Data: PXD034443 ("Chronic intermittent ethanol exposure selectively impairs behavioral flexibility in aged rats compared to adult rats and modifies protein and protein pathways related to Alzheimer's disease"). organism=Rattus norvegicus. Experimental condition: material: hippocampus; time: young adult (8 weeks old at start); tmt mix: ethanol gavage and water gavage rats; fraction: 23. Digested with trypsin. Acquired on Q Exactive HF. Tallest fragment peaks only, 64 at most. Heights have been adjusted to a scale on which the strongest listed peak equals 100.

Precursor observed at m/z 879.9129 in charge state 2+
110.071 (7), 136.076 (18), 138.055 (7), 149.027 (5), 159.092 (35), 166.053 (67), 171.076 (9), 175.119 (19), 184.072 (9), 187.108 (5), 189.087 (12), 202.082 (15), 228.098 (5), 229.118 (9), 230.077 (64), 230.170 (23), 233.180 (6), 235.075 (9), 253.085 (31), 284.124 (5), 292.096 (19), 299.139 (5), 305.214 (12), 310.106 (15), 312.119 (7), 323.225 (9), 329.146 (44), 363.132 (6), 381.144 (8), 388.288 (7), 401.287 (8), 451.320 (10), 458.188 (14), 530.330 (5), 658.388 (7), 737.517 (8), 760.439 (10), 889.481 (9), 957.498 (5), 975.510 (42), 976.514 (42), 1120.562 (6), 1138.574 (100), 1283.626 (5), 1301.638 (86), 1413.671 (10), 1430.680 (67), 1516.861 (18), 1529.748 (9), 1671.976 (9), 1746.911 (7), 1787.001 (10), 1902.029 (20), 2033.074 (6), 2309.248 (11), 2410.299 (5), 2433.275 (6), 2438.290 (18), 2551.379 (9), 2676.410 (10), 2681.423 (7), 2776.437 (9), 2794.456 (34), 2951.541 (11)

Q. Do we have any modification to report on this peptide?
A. No.

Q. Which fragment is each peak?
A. y1 +R (175.12) | y3 +LL (401.29) | y4 +E (530.33) | y5 +Q (658.39) | y8 +SET (975.51) | y9 +Y (1138.57) | y10 +Y (1301.64) | y11 +E (1430.68) | y12 +V (1529.75) | b2 +ND (230.08) | b3 +V (329.15) | b4 +E (458.19) | y8-H2O (957.50) | y9-H2O (1120.56) | y10-H2O (1283.63) | b3-NH3 (312.12) | a2 (202.08) | int(VE) (229.12) | immonium Y (136.08) | y8 isotope (976.51)

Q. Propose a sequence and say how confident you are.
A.
* NDVEYYSETQELLR 0.99

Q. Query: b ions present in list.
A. b2, b3 and b4.

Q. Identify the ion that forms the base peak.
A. m/z 1138.574 corresponds to y9, i.e. the last 9 residues (YSETQELLR), charge 1+.

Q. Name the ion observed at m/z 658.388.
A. That peak, m/z 658.388, is y5: the last 5 residues (QELLR), charge 1+.